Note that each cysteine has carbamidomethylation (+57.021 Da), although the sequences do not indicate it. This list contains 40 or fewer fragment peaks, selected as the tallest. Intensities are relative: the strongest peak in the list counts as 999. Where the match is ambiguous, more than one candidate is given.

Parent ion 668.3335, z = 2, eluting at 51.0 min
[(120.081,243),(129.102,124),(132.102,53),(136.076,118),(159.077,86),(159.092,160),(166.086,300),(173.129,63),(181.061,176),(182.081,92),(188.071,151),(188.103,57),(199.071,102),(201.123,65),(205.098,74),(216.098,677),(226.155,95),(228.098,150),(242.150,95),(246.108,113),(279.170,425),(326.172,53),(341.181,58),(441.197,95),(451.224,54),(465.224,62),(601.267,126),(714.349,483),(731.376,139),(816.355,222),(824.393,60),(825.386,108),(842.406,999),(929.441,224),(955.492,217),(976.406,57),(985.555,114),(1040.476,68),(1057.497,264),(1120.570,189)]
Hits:
1. SQPKMDELQLF, 0.99
Monoisotopic mass: 1334.6540 Da
Intensity explained: 52%
Backbone bonds with an ion: 5 of 10
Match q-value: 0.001
Species: Homo sapiens
Stretches of unproven order: S1-Q2, P3-E7
Peak assignments: 166.086 [y1+], 279.170 [y2+], 1120.570 [y9+], 216.098 [b2+], 816.355 [b7+], 929.441 [b8+], 465.224 [b8++], 1057.497 [b9+], 199.071 [b2-NH3+], 1040.476 [b9-NH3+], 188.103 [a2+], 226.155 [int(PK)], 242.150 [int(LQ)], 601.267 [int(PKMDE)], 714.349 [int(PKMDEL)], 120.081 [immonium F]

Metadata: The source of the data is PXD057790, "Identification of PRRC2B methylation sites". Sample: Homo sapiens. The study asks whether arginines in the RG-rich regions of the human RNA-binding protein PRRC2B are methylated. HA-tagged PRRC2B was immunoprecipitated from transfected HEK 293T cells, digested with chymotrypsin and analysed by LC-MS/MS to map methylated arginines. Sample conditions: strain: HEK 293T; extract: chymotrypsin digest. Cleaved with chymotrypsin. The peptide ions were fragmented by HCD; the mass spectrometer was Q Exactive.